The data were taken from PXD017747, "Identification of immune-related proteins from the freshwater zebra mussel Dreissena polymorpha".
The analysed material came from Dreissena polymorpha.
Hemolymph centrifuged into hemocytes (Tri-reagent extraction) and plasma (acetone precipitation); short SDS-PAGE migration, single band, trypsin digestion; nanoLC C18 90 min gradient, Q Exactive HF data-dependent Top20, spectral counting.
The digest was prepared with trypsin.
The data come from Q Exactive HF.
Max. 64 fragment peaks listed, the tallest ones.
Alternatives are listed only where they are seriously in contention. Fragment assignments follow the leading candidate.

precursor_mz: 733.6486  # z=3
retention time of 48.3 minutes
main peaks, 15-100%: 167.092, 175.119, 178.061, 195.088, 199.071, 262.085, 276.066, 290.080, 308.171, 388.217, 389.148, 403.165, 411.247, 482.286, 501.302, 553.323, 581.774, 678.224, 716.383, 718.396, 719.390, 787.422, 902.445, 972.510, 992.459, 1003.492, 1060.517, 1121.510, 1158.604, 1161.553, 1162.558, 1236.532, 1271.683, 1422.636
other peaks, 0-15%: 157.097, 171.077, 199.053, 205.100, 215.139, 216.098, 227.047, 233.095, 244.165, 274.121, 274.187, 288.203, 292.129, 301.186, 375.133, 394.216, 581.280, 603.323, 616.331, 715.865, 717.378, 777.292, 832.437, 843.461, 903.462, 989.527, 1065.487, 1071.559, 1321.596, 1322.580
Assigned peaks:
  175.12 y(1) +R
  274.19 y(2) +V
  411.25 y(3) +H
  482.29 y(4) +A
  553.32 y(5) +A
  716.38 y(6) +Y
  787.42 y(7) +A
  394.22 y(7)++
  902.45 y(8) +D
  1003.49 y(9) +T
  1060.52 y(10) +G
  1161.55 y(11) +T
  581.28 y(11)++
  1321.60 y(12) +C(+57.02)
  1422.64 y(13) +T
  290.08 b(2) +C(+57.02)E
  403.17 b(3) +L
  678.22 b(5) +C(+57.02)D
  777.29 b(6) +V
  262.09 a(2)
  274.12 int(LC(+57.02))
  276.07 int(C(+57.02)D)
  308.17 int(AHV)
  375.13 int(C(+57.02)DV)
  389.15 int(LC(+57.02)D)
  1162.56 y(11) iso1
Candidate: C(+57.02)ELC(+57.02)DVTC(+57.02)TGTDAYAAHVR [confident]
Modifications: carbamidomethylation on C1, carbamidomethylation on C4 and carbamidomethylation on C8; Elemental formula: C88H139N27O33S3; Precursor error: +2.2 ppm; Intensity explained: 55%; Cleavages seen: 16 of 18; From protein: DZF domain-containing protein (DPMN_110979, A0A9D4QNK2); Protein's organism: Dreissena polymorpha; Measured neutral mass: 2197.924 Da